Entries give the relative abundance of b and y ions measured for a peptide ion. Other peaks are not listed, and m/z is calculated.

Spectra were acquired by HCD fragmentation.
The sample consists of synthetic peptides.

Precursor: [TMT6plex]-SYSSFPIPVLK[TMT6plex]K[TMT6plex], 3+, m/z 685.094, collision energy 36
```text
mz: 317.202, int: 0.11 b1
mz: 367.270, int: 0.03 y2++
mz: 376.276, int: 0.16 y1
mz: 423.812, int: 0.10 y3++
mz: 473.347, int: 0.01 y4++
mz: 480.266, int: 0.08 b2
mz: 521.873, int: 1.00 y5++
mz: 567.298, int: 0.09 b3
mz: 578.415, int: 0.03 y6++
mz: 626.941, int: 0.24 y7++
mz: 654.330, int: 0.39 b4
mz: 700.476, int: 0.05 y8++
mz: 733.534, int: 0.13 y2
mz: 743.992, int: 0.03 y9++
mz: 787.508, int: 0.05 y10++
mz: 801.398, int: 0.84 b5
mz: 839.503, int: 0.07 b11++
mz: 846.618, int: 0.15 y3
mz: 869.039, int: 0.04 y11++
mz: 898.451, int: 0.07 b6
mz: 945.686, int: 0.07 y4
mz: 1011.535, int: 0.25 b7
mz: 1042.739, int: 0.74 y5
mz: 1155.823, int: 0.04 y6
mz: 1207.656, int: 0.02 b9
mz: 1252.876, int: 0.11 y7
mz: 1320.740, int: 0.01 b10
```

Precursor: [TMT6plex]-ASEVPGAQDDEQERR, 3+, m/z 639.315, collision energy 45
```text
mz: 166.114, int: 0.17 y2++
mz: 175.119, int: 0.34 y1
mz: 294.664, int: 0.04 y4++
mz: 301.207, int: 0.13 b1
mz: 331.220, int: 0.05 y2
mz: 359.186, int: 0.13 y5++
mz: 388.239, int: 0.22 b2
mz: 416.699, int: 0.09 y6++
mz: 517.282, int: 1.00 b3
mz: 538.242, int: 0.01 y8++
mz: 602.271, int: 0.01 y10++
mz: 616.350, int: 0.37 b4
mz: 650.797, int: 0.06 y11++
mz: 700.332, int: 0.08 y12++
mz: 713.403, int: 0.02 b5
mz: 717.364, int: 0.04 y5
mz: 770.425, int: 0.09 b6
mz: 832.391, int: 0.03 y6
mz: 1300.588, int: 0.02 y11
```

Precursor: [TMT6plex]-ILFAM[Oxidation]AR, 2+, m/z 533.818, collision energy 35
```text
mz: 175.119, int: 1.00 y1
mz: 246.156, int: 0.31 y2
mz: 343.254, int: 0.95 b1
mz: 393.191, int: 0.03 y3
mz: 456.338, int: 0.69 b2
mz: 464.229, int: 0.05 y4
mz: 603.407, int: 0.59 b3
mz: 611.297, int: 0.12 y5
mz: 674.444, int: 0.83 b4
mz: 724.381, int: 0.27 y6
mz: 821.479, int: 0.16 b5
mz: 892.516, int: 0.06 b6
```